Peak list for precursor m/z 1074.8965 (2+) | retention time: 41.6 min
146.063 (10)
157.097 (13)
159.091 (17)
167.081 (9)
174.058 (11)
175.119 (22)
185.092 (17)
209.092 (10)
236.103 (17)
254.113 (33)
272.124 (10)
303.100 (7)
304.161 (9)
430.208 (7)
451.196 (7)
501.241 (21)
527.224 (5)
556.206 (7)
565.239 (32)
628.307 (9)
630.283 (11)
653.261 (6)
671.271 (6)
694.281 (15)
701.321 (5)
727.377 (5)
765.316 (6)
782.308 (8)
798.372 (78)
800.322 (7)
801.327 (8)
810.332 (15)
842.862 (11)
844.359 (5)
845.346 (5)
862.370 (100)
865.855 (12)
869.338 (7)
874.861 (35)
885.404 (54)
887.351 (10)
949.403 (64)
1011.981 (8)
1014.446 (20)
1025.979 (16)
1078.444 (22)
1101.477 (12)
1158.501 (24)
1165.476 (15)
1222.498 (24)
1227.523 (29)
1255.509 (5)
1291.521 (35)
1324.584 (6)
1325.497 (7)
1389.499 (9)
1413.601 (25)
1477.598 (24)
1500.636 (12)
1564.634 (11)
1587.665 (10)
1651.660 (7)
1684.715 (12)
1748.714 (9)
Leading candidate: (+42.01)-MEPSSWS(+79.97)GSESPAENM(+15.99)ER (very high)
Error: -1.3 ppm; Matched intensity: 75%; Bond coverage: 14 of 17; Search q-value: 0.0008; Precursor neutral mass: 2147.778 Da
What each peak is:
ion	m/z
a1	146.06
PS-CO internal	157.10
immonium W	159.09
PS-H2O internal	167.08
b1	174.06
y1	175.12
PS internal	185.09
PSS-H2O internal	254.11
PSS internal	272.12
b2	303.10
y2	304.16
y3	451.20
y4-CH4SO	501.24
b5-H2O	556.21
y4	565.24
y5-CH4SO	630.28
y5	694.28
y6-CH4SO	701.32
y6	765.32
y7-CH4SO	798.37
y7-H2O	844.36
y7-NH3	845.35
y7	862.37
y16-H3PO4(2+)	874.86
y8-CH4SO	885.40
y8	949.40
y9-CH4SO	1014.45
y9	1078.44
y10-CH4SO	1101.48
y11-CH4SO	1158.50
y10	1165.48
y11	1222.50
y12-H3PO4	1291.52
y12-CH4SO	1325.50
y12	1389.50
y13-H3PO4	1477.60
y14-H3PO4	1564.63
y15-H3PO4	1651.66
y16-H3PO4	1748.71

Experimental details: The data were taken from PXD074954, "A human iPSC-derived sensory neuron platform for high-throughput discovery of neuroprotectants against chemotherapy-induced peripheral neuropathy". Sample organism: Homo sapiens. Recorded for this sample: run type: fraction series; extract: Fe-NTA phosphopeptide enrichment; fraction: 5. enzyme=trypsin. How were the spectra acquired? On Orbitrap Ascend, using HCD.